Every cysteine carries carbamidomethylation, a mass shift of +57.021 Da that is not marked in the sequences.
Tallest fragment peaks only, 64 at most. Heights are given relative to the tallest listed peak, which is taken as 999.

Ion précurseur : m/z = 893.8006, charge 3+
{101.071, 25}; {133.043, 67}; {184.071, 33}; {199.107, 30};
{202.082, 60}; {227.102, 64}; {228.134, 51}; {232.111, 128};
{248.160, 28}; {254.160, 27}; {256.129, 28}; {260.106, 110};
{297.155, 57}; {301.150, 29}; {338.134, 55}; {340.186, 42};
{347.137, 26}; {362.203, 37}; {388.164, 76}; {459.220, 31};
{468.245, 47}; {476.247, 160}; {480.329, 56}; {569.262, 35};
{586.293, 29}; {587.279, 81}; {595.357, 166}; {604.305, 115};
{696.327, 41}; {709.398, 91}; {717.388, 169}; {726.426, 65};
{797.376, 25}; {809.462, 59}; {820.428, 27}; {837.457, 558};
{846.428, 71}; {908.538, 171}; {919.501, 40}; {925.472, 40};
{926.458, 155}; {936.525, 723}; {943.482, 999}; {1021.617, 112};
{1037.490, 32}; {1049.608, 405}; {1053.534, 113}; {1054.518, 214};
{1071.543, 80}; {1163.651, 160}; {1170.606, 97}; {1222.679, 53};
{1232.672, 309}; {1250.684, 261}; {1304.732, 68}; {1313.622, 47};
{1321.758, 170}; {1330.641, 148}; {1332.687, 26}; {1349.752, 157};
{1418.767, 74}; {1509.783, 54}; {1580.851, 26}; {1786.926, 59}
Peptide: RPLLDNQVINSVCVQPELQNNTK
Estimated probability: 99%
Elemental formula: C113H191N35O38S; Mass error: -0.4 ppm
Labelled peaks:
{101.071, 25} "imm(Q)"; {133.043, 67} "imm(C(cam))"; {184.071, 33} "internal NS-18"; {199.107, 30} "internal PE-28";
{202.082, 60} "internal NS"; {227.102, 64} "internal PE"; {228.134, 51} "internal QV"; {232.111, 128} "internal VC-28";
{248.160, 28} "y2"; {254.160, 27} "b2"; {256.129, 28} "unknown"; {260.106, 110} "internal VC";
{297.155, 57} "unknown"; {301.150, 29} "internal NSV"; {338.134, 55} "unknown"; {340.186, 42} "internal PEL";
{347.137, 26} "internal SVC"; {362.203, 37} "y3"; {388.164, 76} "internal CVQ"; {459.220, 31} "y4-17";
{468.245, 47} "internal QPEL"; {476.247, 160} "y4"; {480.329, 56} "b4"; {569.262, 35} "unknown";
{586.293, 29} "y5-18"; {587.279, 81} "y5-17"; {595.357, 166} "b5"; {604.305, 115} "y5";
{696.327, 41} "internal PELQNN"; {709.398, 91} "b6"; {717.388, 169} "y6"; {726.426, 65} "unknown";
{797.376, 25} "unknown"; {809.462, 59} "a7"; {820.428, 27} "b7-17"; {837.457, 558} "b7";
{846.428, 71} "y7"; {908.538, 171} "unknown"; {919.501, 40} "b8-17"; {925.472, 40} "y8-18";
{926.458, 155} "y8-17"; {936.525, 723} "b8"; {943.482, 999} "y8"; {1021.617, 112} "a9";
{1037.490, 32} "unknown"; {1049.608, 405} "b9"; {1053.534, 113} "y9-18"; {1054.518, 214} "y9-17";
{1071.543, 80} "y9"; {1163.651, 160} "b10"; {1170.606, 97} "y10"; {1222.679, 53} "unknown";
{1232.672, 309} "b11-18"; {1250.684, 261} "b11"; {1304.732, 68} "unknown"; {1313.622, 47} "y11-17";
{1321.758, 170} "a12"; {1330.641, 148} "y11"; {1332.687, 26} "unknown"; {1349.752, 157} "b12";
{1418.767, 74} "unknown"; {1509.783, 54} "b13"; {1580.851, 26} "unknown"; {1786.926, 59} "unknown"

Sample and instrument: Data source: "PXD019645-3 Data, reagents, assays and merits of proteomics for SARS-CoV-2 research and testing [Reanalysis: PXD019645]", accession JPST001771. Proteins were digested with trypsin. The instrument was Orbitrap Fusion Lumos.